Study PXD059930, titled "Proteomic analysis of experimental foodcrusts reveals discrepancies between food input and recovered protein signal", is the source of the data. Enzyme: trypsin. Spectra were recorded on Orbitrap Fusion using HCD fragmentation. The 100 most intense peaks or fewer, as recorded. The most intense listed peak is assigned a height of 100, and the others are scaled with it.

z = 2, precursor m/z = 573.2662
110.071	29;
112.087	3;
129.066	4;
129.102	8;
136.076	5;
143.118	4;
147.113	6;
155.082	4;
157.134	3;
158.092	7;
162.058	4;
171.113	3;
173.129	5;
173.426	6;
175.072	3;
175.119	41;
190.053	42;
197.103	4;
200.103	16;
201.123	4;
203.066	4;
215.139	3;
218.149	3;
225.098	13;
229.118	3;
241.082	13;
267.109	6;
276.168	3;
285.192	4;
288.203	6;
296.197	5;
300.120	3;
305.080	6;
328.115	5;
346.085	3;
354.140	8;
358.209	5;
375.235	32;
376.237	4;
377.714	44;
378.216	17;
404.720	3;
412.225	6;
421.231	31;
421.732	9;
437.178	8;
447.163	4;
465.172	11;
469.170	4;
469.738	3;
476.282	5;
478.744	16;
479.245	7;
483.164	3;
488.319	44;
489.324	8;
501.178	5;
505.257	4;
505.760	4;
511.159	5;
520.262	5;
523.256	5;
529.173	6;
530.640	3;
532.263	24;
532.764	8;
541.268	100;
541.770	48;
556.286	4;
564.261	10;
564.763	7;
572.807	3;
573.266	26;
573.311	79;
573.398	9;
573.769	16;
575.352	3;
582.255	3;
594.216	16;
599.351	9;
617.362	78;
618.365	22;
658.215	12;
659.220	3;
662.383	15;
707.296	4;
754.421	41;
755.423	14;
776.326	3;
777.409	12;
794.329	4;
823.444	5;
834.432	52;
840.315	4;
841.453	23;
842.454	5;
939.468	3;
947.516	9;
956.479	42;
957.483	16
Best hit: [Acetyl]-M[Oxidation]DSHEISLR [99%]
Modifications: acetylation on the N-terminus and oxidation on M1 | Precursor error: -0.4 ppm | Intensity explained: 73% | Backbone bonds with an ion: 8 of 8 | Source protein: glycine--tRNA ligase (BVRB_006030, A0A0J8B6U7) | Protein's organism: Beta vulgaris | Measured neutral mass: 1144.518 Da | Order not fixed by the main ion series: none
Ion assignments: 110.071 (Imm-H) | 112.087 (Imm-R-NH3) | 158.092 (y1-NH3) | 162.058 (a1) | 173.129 (int. IS-CO) | 175.072 (int. DS-CO) | 175.119 (y1) | 190.053 (b1) | 197.103 (int. SH-CO) | 201.123 (int. IS) | 203.066 (int. DS) | 225.098 (int. SH) | 241.082 (b2-CH4SO) | 267.109 (int. HE) | 288.203 (y2) | 305.080 (b2) | 328.115 (b3-CH4SO) | 354.140 (int. SHE) | 358.209 (y3-NH3) | 375.235 (y3) | 376.237 (y3 isotope) | 377.714 (y6++) | 378.216 (y6++ isotope) | 412.225 (y7-H2O++) | 421.231 (y7++) | 421.732 (y7++ isotope) | 465.172 (b4-CH4SO) | 469.170 (int. DSHE) | 469.738 (y8-H2O++) | 478.744 (y8++) | 479.245 (y8++ isotope) | 488.319 (y4) | 489.324 (y4 isotope) | 501.178 (a4) | 511.159 (b4-H2O) | 529.173 (b4) | 541.268 (parent-CH4SO++) | 541.770 (parent-CH4SO++ isotope) | 564.261 (parent-H2O++) | 564.763 (parent-H2O++ isotope) | 573.266 (parent++) | 573.769 (parent++ isotope) | 594.216 (b5-CH4SO) | 599.351 (y5-H2O) | 617.362 (y5) | 618.365 (y5 isotope) | 658.215 (b5) | 659.220 (b5 isotope) | 707.296 (b6-CH4SO) | 754.421 (y6) | 755.423 (y6 isotope) | 794.329 (b7-CH4SO) | 823.444 (y7-H2O) | 840.315 (b7-H2O) | 841.453 (y7) | 842.454 (y7 isotope) | 956.479 (y8) | 957.483 (y8 isotope)